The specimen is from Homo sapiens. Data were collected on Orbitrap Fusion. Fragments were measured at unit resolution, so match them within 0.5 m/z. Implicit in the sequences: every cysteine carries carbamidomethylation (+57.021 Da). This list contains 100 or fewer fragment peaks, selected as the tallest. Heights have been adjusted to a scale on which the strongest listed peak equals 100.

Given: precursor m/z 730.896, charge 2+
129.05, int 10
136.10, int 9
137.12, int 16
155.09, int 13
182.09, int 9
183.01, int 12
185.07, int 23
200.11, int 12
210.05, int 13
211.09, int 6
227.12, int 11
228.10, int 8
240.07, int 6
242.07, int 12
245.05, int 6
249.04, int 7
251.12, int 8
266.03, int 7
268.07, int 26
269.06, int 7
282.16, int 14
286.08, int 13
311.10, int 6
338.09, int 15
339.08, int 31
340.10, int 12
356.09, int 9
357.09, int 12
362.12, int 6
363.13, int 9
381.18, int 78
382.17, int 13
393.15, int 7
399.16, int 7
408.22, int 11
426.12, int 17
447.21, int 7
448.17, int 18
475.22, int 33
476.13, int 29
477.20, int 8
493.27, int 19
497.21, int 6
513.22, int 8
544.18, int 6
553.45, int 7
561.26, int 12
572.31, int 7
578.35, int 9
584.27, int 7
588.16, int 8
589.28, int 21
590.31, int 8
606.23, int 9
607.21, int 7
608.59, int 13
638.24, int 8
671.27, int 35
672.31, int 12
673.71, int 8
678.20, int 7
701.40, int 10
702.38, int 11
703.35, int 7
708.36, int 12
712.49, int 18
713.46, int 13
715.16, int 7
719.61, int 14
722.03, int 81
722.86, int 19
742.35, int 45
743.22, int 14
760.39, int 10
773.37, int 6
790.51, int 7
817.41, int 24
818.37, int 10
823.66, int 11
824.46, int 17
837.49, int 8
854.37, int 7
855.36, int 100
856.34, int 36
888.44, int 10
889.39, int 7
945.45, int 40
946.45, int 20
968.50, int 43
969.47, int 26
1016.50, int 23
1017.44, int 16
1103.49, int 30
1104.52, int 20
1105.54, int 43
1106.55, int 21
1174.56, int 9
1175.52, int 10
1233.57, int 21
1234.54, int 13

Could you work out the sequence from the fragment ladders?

Taking the precursor at m/z 730.896 with its charge of 2+, we get a neutral mass of 1459.777 Da.

y ions in order from the C-terminus, measured from water plus a proton (19.018):
y(n) 185.07: +166.05 = residues not identified by this step
y(n) 242.07: +57.00 = G
y(n) 426.12: +184.05 = a gap that fits A + L/I, or P + S (order open)
y(n) 513.22: +87.10 = S
y(n) 584.27: +71.05 = A
y(n) 671.27: +87.00 = S
y(n) 742.35: +71.08 = A
y(n) 855.36: +113.01 = L/I
y(n) 968.50: +113.14 = L/I
y(n) 1105.54: +137.04 = H
y(n) 1233.57: +128.03 = K/Q
Taking the last y ion from MH+ leaves 227.21 = a gap that fits A + R, or K/Q + V, or L/I + N (order open)

b ladder, starting at 1.007 for a proton, read from the N-terminus:
b2 228.10: +227.09 = a gap that fits A + R, or K/Q + V, or L/I + N (order open)
b3 356.09: +127.99 = K/Q
b4 493.27: +137.18 = H
b5 606.23: +112.96 = L/I
b7 790.51: +184.28 = a gap that fits A + L/I, or P + S (order open)

These singly charged ions give only part of the sequence: <gap 227.09>(K/Q)HLLASAS<gap 184.05>G<gap 166.05>. Each L may be isoleucine.

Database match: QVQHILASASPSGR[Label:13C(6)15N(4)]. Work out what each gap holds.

QV weighs 227.127, for the gap of 227.09.
PS weighs 184.085, for the gap of 184.05.
R[Label:13C(6)15N(4)] weighs 166.109, for the gap of 166.05.
Whole peptide: calculated 1459.777 Da, measured 1459.777.

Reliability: 99%
Fragment assignments: 185.07 (y1), 200.11 (a2), 210.05 (b2-H2O), 228.10 (b2), 242.07 (y2), 311.10 (y3-H2O), 338.09 (b3-H2O), 339.08 (b3-NH3), 356.09 (b3), 408.22 (y4-H2O), 426.12 (y4), 475.22 (b4-H2O), 493.27 (b4), 513.22 (y5), 553.45 (y11^2), 578.35 (a5), 584.27 (y6), 589.28 (b5-NH3), 590.31 (b5-NH3 iso1), 606.23 (b5), 671.27 (y7), 672.31 (y7 iso1), 701.40 (b6-H2O), 702.38 (b6-NH3), 703.35 (b6-NH3 iso1), 722.03 (precursor-H2O^2), 742.35 (y8), 743.22 (y8 iso1), 773.37 (b7-NH3), 790.51 (b7), 837.49 (y9-H2O), 855.36 (y9), 856.34 (y9 iso1), 968.50 (y10), 969.47 (y10 iso1), 1105.54 (y11), 1106.55 (y11 iso1), 1233.57 (y12), 1234.54 (y12 iso1)